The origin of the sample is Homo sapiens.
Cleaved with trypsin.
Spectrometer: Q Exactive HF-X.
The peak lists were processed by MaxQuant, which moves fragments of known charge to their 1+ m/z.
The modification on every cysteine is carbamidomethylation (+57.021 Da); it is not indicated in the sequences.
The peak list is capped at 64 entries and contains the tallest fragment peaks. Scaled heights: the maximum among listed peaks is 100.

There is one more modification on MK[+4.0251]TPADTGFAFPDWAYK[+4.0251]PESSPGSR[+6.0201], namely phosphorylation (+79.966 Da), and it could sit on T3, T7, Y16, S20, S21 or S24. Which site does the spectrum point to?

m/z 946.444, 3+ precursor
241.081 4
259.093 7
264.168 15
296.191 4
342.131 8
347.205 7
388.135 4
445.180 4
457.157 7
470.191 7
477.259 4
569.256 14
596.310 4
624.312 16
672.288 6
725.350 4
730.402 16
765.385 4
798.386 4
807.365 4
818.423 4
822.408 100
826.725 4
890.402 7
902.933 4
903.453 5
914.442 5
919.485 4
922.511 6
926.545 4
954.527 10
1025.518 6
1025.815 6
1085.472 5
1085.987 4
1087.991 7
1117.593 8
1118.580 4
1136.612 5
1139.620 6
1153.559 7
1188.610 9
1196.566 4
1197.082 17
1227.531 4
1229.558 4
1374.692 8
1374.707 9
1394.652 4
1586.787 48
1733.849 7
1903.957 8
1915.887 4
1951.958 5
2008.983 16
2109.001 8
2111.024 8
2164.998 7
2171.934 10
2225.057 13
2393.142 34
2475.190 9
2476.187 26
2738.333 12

A modification at T3 accounts for y22(2+) at 1197.082, y20 at 2225.057 and y22 at 2393.142, whereas one at T7 does not. y22(2+) at 1197.082, y14 at 1586.787 and y22 at 2393.142: consistent with T3, not with Y16. Ion evidence (y8 at 822.408, y14 at 1586.787 and y22 at 2393.142) fits T3, not S20. The modification is assigned to T3: MK[+4.0251]T[+79.9663]PADTGFAFPDWAYK[+4.0251]PESSPGSR[+6.0201].

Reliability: 99%
Peak annotations:
- 264.168: b2
- 296.191: internal YK[+4.0251]
- 347.205: b3-H3PO4
- 445.180: b3
- 596.310: y6
- 725.350: y7
- 765.385: internal PDWAYK[+4.0251]
- 798.386: y22(3+)
- 822.408: y8
- 954.527: y9
- 1117.593: y10
- 1153.559: b11-H3PO4
- 1188.610: y11
- 1197.082: y22(2+)
- 1374.707: y12
- 1586.787: y14
- 1733.849: y15
- 1951.958: y17
- 2008.983: y18
- 2225.057: y20
- 2393.142: y22
- 2476.187: y23-H3PO4